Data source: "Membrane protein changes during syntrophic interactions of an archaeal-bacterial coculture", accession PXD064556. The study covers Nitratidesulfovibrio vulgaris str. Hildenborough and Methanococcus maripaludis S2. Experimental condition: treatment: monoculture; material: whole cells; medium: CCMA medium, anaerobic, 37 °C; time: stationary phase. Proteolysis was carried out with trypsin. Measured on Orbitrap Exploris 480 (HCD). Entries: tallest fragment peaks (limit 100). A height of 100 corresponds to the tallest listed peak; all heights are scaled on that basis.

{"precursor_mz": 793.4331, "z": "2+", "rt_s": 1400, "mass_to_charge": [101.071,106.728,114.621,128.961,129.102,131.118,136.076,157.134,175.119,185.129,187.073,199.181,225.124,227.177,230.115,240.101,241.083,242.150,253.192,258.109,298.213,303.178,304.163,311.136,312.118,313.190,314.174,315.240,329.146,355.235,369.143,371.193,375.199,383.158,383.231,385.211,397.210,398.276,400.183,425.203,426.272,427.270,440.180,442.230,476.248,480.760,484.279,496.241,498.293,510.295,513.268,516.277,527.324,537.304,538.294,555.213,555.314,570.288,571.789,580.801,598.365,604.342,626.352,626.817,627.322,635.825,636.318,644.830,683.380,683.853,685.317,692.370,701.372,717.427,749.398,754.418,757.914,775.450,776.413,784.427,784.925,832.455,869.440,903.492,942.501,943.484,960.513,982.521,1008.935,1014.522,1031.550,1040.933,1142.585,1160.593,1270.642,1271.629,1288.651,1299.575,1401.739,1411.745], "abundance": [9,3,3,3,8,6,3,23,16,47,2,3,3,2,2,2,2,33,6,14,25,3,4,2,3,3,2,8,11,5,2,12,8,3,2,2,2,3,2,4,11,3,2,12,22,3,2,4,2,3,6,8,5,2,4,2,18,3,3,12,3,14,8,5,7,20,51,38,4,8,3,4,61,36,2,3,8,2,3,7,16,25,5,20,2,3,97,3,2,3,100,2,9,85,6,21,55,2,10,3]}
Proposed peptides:
1) ALIQEAGADLKTAER, probability 0.99
Modifications: none; Elemental formula: C67H116N20O24; Calculated monoisotopic mass: 1584.8471 Da; Error: +2.8 ppm; Share of listed intensity explained: 88%; Backbone bonds with an ion: 14 of 14; Taxon: Methanococcus maripaludis; Observed mass: 1584.852 Da; Residues whose order the peaks leave open: none
Annotation: 101.07 immonium Q, 157.13 a2, 175.12 y1, 185.13 b2, 187.07 internal-AD, 199.18 internal-LI-CO, 227.18 internal-LI, 230.12 internal-QE-CO, 240.10 internal-QE-H2O, 242.15 internal-IQ, 258.11 internal-QE, 298.21 b3, 304.16 y2, 311.14 internal-QEA-H2O, 329.15 internal-QEA, 355.24 internal-LIQ, 371.19 internal-IQE, 375.20 y3, 398.28 a4, 426.27 b4, 442.23 internal-IQEA, 476.25 y4, 480.76 y9++, 484.28 internal-LIQE, 516.28 y10++, 527.32 a5, 537.30 b5-H2O, 538.29 b5-NH3, 555.31 b5, 571.79 y11-H2O++, 580.80 y11++, 604.34 y5, 626.35 b6, 635.83 y12-H2O++, 636.32 y12-NH3++, 644.83 y12++, 683.38 b7, 692.37 y13-H2O++, 701.37 y13++, 717.43 y6, 749.40 y14-NH3++, 754.42 b8, 757.91 y14++, 784.43 parent-H2O++, 784.93 parent-NH3++, 832.46 y7, 869.44 b9, 903.49 y8, 942.50 y9-H2O, 943.48 y9-NH3, 960.51 y9, 982.52 b10, 1014.52 y10-NH3, 1031.55 y10, 1142.59 y11-H2O, 1160.59 y11, 1270.64 y12-H2O, 1271.63 y12-NH3, 1288.65 y12, 1401.74 y13, 1411.75 b14